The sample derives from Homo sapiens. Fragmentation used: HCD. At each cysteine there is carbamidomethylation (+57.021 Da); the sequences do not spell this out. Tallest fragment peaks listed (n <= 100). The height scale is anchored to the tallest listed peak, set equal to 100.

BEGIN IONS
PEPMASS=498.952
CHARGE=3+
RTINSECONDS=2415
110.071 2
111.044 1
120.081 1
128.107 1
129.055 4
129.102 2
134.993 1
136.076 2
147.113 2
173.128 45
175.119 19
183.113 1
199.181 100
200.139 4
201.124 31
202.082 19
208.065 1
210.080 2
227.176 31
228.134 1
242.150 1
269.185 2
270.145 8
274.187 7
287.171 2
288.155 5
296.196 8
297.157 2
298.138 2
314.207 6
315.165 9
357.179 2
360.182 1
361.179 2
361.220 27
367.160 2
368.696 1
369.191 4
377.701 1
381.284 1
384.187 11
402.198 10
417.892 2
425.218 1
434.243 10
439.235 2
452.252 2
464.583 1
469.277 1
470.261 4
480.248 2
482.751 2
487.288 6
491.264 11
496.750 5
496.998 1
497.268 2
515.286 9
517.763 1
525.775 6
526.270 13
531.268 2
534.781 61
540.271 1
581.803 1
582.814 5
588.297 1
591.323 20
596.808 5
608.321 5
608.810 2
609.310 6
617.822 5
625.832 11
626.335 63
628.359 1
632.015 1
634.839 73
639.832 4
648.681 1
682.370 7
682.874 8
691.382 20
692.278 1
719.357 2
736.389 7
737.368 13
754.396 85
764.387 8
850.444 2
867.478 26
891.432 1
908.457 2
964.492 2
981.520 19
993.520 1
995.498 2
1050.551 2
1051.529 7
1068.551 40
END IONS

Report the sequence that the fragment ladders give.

Since the precursor at m/z 498.952 has charge 3+, its neutral mass is 1493.834 Da.

Stepping through the y ions from the C-terminus, beginning from water plus a proton (19.018):
y1 175.119: +156.101 = R
y2 274.187: +99.068 = V
y3 361.220: +87.033 = S
y5 626.335: +265.115 = perhaps H + Q (order unknown)
y6 754.396: +128.061 = Q
y7 867.478: +113.082 = L/I
y8 981.520: +114.042 = N
y9 1068.551: +87.031 = S
Step from the last y ion to MH+: 426.29 = unidentified residues

With a proton (1.007) as the starting point, the b ladder from the N-terminus reads:
b2 227.176: +226.169 = tentatively L/I + L/I
b3 314.207: +87.031 = S

Between the cleavages of b 314.207 and y 1068.551, by the precursor mass: 113.09 = L/I

The steps fix {226.169}SLSNLQ{265.115}SVR, where a mass stands for residues that they leave open. L = Leu or Ile.

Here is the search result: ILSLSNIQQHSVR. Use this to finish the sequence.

The gap of 226.169 is IL, calculated 226.168.
The gap of 265.115 is QH, calculated 265.117.
Total: 1493.831 Da calculated, 1493.834 Da from the precursor.

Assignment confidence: secure
What each peak is:
ion	m/z
immonium H	110.071
internal LS-CO	173.128
y1	175.119
internal LS-H2O	183.113
a2	199.181
internal NI-CO	200.139
internal LS	201.124
internal SN	202.082
b2	227.176
internal NI	228.134
internal IQ	242.150
internal SLS-H2O	270.145
y2	274.187
internal SLS	288.155
b3-H2O	296.196
internal LSN-H2O	297.157
b3	314.207
internal LSN	315.165
y3	361.220
y6-H2O²⁺	368.696
y6-NH3²⁺	369.191
y6²⁺	377.701
internal SLSN	402.198
y7²⁺	434.243
y8-NH3²⁺	482.751
y8²⁺	491.264
y9-H2O²⁺	525.775
y9-NH3²⁺	526.270
y9²⁺	534.781
y10-NH3²⁺	582.814
y10²⁺	591.323
y5-H2O	608.321
y5-NH3	609.310
y11-H2O²⁺	625.832
y5	626.335
y11²⁺	634.839
y12-H2O²⁺	682.370
y12-NH3²⁺	682.874
y12²⁺	691.382
y6-H2O	736.389
y6-NH3	737.368
y6	754.396
y7	867.478
y8-NH3	964.492
y8	981.520
y9-H2O	1050.551
y9-NH3	1051.529
y9	1068.551